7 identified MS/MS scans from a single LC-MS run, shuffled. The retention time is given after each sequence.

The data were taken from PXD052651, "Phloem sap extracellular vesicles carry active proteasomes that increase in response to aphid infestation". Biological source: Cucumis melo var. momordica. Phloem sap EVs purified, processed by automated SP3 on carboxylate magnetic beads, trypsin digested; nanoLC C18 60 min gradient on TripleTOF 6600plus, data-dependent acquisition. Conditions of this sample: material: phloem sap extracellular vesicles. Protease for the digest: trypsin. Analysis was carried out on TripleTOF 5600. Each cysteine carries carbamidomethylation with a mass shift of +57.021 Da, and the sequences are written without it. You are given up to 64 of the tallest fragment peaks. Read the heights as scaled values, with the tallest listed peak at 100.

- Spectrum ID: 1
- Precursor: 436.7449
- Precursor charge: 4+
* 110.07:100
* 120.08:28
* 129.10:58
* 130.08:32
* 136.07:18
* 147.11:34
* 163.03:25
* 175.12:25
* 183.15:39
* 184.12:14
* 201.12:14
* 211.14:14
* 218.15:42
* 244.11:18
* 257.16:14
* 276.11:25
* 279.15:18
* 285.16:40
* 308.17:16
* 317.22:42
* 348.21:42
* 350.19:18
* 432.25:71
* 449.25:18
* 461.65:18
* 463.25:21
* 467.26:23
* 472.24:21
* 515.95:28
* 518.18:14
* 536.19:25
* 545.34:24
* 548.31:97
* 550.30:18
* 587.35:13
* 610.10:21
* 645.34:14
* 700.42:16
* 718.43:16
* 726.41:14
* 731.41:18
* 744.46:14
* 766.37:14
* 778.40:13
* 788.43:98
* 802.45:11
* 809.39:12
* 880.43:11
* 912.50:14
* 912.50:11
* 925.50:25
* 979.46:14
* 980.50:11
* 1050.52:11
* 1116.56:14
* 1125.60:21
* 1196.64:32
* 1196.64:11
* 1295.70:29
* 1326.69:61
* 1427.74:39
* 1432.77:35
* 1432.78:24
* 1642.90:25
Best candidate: TPLHVASLHGWIDVAK
Probability correct: 0.99
Runners-up: -
Matched peaks: 110.07 -> imm H; 788.43 -> y7; 548.31 -> b5; 432.25 -> y4; 129.10 -> y1-H2O; 348.21 -> internal PLH; 218.15 -> y2; 317.22 -> y3; 183.15 -> internal PL-CO; 1427.74 -> b13; 1432.77 -> y13; 147.11 -> y1; 1295.70 -> y12; 515.95 -> y14³⁺; 925.50 -> y8; 1642.90 -> y15; 545.34 -> y5; 463.25 -> y8²⁺; 1125.60 -> y10; 449.25 -> b4; 244.11 -> internal GW; 731.41 -> y6; 308.17 -> internal HVA; 201.12 -> y2-NH3; 211.14 -> internal PL; 1196.64 -> y11
Elution time: 31.4 minutes

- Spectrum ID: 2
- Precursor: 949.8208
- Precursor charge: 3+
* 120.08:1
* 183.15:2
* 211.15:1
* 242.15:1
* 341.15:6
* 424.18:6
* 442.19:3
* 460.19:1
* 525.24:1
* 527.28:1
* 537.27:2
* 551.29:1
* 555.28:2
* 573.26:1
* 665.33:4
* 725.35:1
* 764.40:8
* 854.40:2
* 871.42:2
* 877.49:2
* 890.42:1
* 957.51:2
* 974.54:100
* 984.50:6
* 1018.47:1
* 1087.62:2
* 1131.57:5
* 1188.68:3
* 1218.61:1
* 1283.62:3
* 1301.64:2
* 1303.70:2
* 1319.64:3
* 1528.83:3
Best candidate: GLLQSDQELFSTPGADTIPIVNSFAAR
Probability correct: 0.98
Runners-up: -
Matched peaks: 974.54 -> y9; 764.40 -> y7; 984.50 -> b9; 341.15 -> internal PGAD; 1131.57 -> b10; 665.33 -> y6; 442.19 -> internal PGADT; 1319.64 -> b12; 1528.83 -> y15; 1188.68 -> y11; 183.15 -> internal IP-CO; 871.42 -> b8; 1303.70 -> y12; 1087.62 -> y10; 555.28 -> internal PGADTI; 1301.64 -> b12-H2O; 854.40 -> b8-NH3; 957.51 -> y9-NH3; 877.49 -> y8; 242.15 -> internal LQ; 1218.61 -> b11; 725.35 -> b7-NH3; 120.08 -> imm F; 551.29 -> y5; 211.15 -> internal IP
Elution time: 45.1 minutes

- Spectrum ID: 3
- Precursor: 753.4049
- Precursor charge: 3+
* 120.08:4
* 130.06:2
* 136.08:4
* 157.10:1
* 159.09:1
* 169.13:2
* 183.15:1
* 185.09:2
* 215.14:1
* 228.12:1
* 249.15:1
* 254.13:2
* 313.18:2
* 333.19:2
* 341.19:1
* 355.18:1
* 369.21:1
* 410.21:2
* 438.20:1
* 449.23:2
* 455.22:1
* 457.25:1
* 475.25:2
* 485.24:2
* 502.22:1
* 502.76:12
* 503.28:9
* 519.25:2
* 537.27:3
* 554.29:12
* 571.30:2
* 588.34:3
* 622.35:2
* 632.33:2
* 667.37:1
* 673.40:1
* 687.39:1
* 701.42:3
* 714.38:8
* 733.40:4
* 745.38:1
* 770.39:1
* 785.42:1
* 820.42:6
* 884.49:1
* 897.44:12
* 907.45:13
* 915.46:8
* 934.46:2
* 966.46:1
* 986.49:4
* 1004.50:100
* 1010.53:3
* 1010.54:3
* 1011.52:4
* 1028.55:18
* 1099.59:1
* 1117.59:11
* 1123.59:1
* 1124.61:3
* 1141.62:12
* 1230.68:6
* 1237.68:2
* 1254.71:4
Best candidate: SGPVNVPYTLLLPSSTEGLTGR
Probability correct: 0.99
Runners-up: -
Matched peaks: 1004.50 -> y10; 1028.55 -> b10; 907.45 -> y9; 897.44 -> b9-H2O; 554.29 -> b6; 502.76 -> y10²⁺; 1141.62 -> b11; 1117.59 -> y11; 714.38 -> y14-NH3²⁺; 915.46 -> b9; 820.42 -> y8; 1230.68 -> y12; 733.40 -> y7; 1254.71 -> b12; 1011.52 -> b10-NH3; 136.08 -> imm Y; 986.49 -> y10-H2O; 1010.53 -> b10-H2O; 537.27 -> b6-NH3; 701.42 -> internal PYTLLL; 1124.61 -> b11-NH3; 588.34 -> internal PYTLL; 632.33 -> y6; 333.19 -> y3; 1237.68 -> b12-NH3; 185.09 -> internal PS; 455.22 -> b5; 438.20 -> b5-NH3; 1099.59 -> y11-H2O; 1123.59 -> b11-H2O; 341.19 -> b4
Elution time: 41.8 minutes

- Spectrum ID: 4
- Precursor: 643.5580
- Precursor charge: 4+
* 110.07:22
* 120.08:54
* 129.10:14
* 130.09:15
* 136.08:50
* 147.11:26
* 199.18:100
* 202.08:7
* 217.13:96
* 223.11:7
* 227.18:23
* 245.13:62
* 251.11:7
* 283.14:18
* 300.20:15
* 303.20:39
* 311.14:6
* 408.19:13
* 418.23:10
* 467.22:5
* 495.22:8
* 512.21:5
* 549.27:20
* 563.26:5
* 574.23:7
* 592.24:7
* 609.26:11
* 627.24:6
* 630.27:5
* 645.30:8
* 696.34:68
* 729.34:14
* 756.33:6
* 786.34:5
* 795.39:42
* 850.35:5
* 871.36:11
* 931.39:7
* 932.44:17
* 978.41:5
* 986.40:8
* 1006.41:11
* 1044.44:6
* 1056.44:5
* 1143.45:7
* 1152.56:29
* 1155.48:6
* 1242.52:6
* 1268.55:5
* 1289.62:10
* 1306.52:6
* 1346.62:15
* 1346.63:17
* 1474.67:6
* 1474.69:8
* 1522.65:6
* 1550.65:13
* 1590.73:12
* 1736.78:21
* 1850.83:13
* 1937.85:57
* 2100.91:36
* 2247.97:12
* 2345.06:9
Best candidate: LIPFYSNFDQGHGYHVFMDGVK
Probability correct: 0.99
Runners-up: -
Matched peaks: 199.18 -> a2; 217.13 -> internal PF-CO; 696.34 -> y6; 245.13 -> internal PF; 1937.85 -> y17; 120.08 -> imm F; 136.08 -> imm Y; 303.20 -> y3; 2100.91 -> y18; 1152.56 -> y10; 147.11 -> y1; 227.18 -> b2; 110.07 -> imm H; 1736.78 -> y15; 549.27 -> y5; 283.14 -> internal FY-CO; 1346.63 -> y12; 130.09 -> y1-NH3; 129.10 -> y1-H2O; 729.34 -> y13-NH3²⁺; 1850.83 -> y16; 408.19 -> internal PFY; 2247.97 -> y19; 609.26 -> internal PFYSN; 1289.62 -> y11; 418.23 -> y4; 2345.06 -> y20; 645.30 -> y11²⁺; 1474.69 -> y13; 202.08 -> internal SN; 311.14 -> internal FY; 756.33 -> internal PFYSNF; 512.21 -> internal FYSN
Elution time: 36.9 minutes

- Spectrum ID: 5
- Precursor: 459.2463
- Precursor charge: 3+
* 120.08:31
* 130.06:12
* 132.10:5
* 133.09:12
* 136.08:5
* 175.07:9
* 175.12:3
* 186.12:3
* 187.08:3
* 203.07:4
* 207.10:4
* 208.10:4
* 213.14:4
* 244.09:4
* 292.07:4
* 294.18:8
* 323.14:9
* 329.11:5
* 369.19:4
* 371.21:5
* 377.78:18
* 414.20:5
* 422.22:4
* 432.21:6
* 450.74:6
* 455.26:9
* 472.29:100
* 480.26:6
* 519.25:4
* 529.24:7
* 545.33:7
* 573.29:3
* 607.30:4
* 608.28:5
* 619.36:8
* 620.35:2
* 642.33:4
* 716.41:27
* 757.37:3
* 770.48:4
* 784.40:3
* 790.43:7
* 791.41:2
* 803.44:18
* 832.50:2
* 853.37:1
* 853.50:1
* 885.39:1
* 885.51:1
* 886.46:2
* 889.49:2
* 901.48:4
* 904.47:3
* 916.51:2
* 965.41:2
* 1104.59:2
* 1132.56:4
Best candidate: DSSGLISPFPLSR
Probability correct: 0.99
Runners-up: -
Matched peaks: 472.29 -> y4; 120.08 -> imm F; 716.41 -> y6; 803.44 -> y7; 455.26 -> y4-NH3; 175.07 -> a2; 619.36 -> y5; 329.11 -> b4-H2O; 175.12 -> y1; 573.29 -> b6; 757.37 -> b8; 916.51 -> y8
Elution time: 37.0 minutes

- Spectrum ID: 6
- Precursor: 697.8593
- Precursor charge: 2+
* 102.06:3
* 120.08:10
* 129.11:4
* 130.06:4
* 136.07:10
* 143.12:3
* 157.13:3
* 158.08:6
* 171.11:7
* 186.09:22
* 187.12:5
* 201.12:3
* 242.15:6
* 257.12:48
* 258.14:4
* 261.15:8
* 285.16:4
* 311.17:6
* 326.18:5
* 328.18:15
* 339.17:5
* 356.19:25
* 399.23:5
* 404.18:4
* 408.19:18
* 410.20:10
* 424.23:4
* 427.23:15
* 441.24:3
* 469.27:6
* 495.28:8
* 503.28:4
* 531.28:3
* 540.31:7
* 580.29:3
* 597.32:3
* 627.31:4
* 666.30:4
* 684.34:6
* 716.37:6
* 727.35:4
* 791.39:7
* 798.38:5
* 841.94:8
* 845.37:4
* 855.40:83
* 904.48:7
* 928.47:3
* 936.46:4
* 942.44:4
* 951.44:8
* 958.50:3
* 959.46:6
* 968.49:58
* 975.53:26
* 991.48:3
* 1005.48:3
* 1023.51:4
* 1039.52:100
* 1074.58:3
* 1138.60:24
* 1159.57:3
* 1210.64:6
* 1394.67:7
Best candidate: ANAVALGNYLM(+15.99)NK
Probability correct: 0.99
Runners-up: -
Matched peaks: 1039.52 -> y9; 855.40 -> y7; 968.49 -> y8; 257.12 -> b3; 975.53 -> y9-CH4SO; 356.19 -> b4; 1138.60 -> y10; 186.09 -> b2; 408.19 -> y3; 427.23 -> b5; 136.07 -> imm Y; 410.20 -> b5-NH3; 261.15 -> y2; 171.11 -> internal AV; 904.48 -> y8-CH4SO; 540.31 -> b6; 242.15 -> internal AVA; 684.34 -> y5; 339.17 -> b4-NH3; 798.38 -> y6; 143.12 -> internal AV-CO
Elution time: 29.0 minutes

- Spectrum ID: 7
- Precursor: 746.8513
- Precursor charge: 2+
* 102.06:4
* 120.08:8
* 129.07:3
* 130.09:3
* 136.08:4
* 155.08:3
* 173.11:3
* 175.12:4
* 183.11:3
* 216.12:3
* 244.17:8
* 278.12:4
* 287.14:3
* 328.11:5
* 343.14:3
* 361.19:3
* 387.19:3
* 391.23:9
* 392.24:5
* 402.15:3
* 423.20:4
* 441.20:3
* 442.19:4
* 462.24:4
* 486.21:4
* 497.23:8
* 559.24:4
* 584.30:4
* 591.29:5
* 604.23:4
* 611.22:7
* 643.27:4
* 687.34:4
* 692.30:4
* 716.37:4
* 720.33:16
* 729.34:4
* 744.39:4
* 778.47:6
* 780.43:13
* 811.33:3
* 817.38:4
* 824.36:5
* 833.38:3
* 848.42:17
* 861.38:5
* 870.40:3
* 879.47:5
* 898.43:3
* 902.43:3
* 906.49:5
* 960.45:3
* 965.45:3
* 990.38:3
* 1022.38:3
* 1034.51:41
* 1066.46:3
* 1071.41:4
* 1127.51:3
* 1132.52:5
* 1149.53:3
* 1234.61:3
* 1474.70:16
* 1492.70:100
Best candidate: EESLWKEETWR
Probability correct: 0.90
Runners-up: -
Matched peaks: 1492.70 -> precursor; 1034.51 -> y7; 848.42 -> y6; 720.33 -> y5; 328.11 -> b3-H2O; 591.29 -> y4; 1132.52 -> b9; 175.12 -> y1; 102.06 -> a1; 462.24 -> y3; 1234.61 -> y9; 361.19 -> y2; 387.19 -> b6²⁺; 441.20 -> b4-H2O; 902.43 -> b7
Elution time: 27.8 minutes